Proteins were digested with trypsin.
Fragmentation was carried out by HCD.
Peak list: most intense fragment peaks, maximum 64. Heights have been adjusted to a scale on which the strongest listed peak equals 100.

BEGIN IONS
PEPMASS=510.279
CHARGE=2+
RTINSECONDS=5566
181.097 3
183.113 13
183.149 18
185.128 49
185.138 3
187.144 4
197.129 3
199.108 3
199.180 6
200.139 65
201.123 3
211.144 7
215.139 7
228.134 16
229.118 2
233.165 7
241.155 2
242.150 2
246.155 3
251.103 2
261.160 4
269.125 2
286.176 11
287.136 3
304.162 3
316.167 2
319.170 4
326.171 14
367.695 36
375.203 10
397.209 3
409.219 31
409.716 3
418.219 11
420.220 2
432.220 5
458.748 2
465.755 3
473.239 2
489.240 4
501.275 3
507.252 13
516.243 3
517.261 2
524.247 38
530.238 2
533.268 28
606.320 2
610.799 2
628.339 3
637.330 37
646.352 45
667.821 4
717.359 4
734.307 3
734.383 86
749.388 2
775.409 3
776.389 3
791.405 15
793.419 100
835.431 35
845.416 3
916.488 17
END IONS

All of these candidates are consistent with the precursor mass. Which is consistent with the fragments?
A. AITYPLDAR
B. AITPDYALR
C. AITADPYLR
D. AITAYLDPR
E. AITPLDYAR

E = AITPLDYAR. Matched b and y ions stand at 7 for A, 8 for B, 6 for C, 6 for D and 11 for E.

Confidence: 99%
Peaks accounted for: 734.383: y6, 185.128: b2, 524.247: y4, 637.330: y5, 367.695: y6++, 835.431: y7, 409.219: y3, 183.149: PL-CO internal, 326.171: PLD internal, 418.219: y7++, 286.176: b3, 211.144: PL internal, 215.139: IT internal, 187.144: IT-CO internal, 319.170: y5++, 717.359: y6-NH3, 199.108: TP internal, 197.129: IT-H2O internal, 246.155: y2, 201.123: LD-CO internal, 465.755: y8-H2O++, 501.275: p-H2O++, 181.097: TP-H2O internal, 229.118: LD internal
Likely interfering peptide: NLFLTQER, charge 2, m/z 510.78; its peaks: 228.134: b2, 304.162: y2, 375.203: b3, 432.220: y3, 533.268: y4, 646.352: y5, 793.419: y6